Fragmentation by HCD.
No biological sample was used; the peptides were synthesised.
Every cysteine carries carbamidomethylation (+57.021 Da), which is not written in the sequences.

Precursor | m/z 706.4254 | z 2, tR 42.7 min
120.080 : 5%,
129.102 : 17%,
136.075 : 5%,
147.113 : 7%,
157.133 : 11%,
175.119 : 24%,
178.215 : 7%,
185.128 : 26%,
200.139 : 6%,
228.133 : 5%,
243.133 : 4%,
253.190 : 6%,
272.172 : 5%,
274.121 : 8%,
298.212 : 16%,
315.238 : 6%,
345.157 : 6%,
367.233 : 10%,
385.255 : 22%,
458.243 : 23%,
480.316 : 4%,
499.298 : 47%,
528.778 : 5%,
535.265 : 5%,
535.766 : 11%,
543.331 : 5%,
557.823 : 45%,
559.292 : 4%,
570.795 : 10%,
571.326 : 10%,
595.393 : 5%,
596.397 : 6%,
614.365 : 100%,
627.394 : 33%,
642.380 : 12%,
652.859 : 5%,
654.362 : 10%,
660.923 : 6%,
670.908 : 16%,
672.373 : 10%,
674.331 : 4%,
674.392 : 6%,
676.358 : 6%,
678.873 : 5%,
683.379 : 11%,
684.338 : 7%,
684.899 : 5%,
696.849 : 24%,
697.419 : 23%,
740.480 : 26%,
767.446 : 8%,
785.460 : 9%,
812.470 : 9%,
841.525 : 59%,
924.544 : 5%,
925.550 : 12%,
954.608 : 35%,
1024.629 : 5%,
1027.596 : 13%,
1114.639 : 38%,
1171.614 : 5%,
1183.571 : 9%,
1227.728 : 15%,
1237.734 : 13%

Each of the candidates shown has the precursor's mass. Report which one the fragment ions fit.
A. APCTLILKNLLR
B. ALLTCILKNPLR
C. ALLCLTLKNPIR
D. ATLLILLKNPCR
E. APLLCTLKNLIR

(C)

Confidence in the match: 99%
Fragment ions: 157.133 a2, 175.119 y1, 185.128 b2, 274.121 int LC, 298.212 b3, 385.255 y3, 458.243 b4, 499.298 y4, 543.331 a5, 557.823 y9++, 571.326 b5, 614.365 y10++, 627.394 y5, 654.362 b6-H2O, 670.908 y11++, 672.373 b6, 697.419 precursor-H2O++, 740.480 y6, 767.446 b7-H2O, 785.460 b7, 841.525 y7, 954.608 y8, 1027.596 b9, 1114.639 y9, 1227.728 y10, 1237.734 b11